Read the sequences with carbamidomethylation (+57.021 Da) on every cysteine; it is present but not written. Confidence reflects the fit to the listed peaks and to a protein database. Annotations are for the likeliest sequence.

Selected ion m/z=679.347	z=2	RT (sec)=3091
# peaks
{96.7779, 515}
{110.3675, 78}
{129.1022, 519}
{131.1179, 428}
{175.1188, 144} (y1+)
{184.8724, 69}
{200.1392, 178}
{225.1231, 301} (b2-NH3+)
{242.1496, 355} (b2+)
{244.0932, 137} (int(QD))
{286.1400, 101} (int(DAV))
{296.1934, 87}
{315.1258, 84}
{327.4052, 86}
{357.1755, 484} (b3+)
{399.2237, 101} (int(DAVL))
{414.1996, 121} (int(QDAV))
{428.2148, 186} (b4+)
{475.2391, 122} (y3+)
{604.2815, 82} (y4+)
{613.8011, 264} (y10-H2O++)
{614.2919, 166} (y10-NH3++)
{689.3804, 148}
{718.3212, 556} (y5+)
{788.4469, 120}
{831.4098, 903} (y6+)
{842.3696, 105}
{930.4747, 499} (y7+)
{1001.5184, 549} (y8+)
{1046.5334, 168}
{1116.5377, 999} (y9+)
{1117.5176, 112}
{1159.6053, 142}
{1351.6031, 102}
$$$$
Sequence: IQDAVLNEYHR (firm, 99%)
Modified residues: none
Molecular formula: C59H92N18O19
Calculated mass: 1356.6786 Da
Matched intensity: 67%
Backbone bonds with an ion: 8 of 10

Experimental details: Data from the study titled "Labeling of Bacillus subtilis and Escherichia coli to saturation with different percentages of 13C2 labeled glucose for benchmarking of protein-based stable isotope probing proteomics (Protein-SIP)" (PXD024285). Organisms in this study: Escherichia coli and Bacillus subtilis subsp. subtilis 6051-HGW. Conditions of this sample: strain: ATCC 6051; material: cells; medium: Bacillus minimal medium with glucose; treatment: glucose-2-13C labeling; dose: 0% 13C2 glucose (natural abundance). For digestion, trypsin was used. For these measurements the instrument was Q Exactive Plus and fragmentation was done by HCD.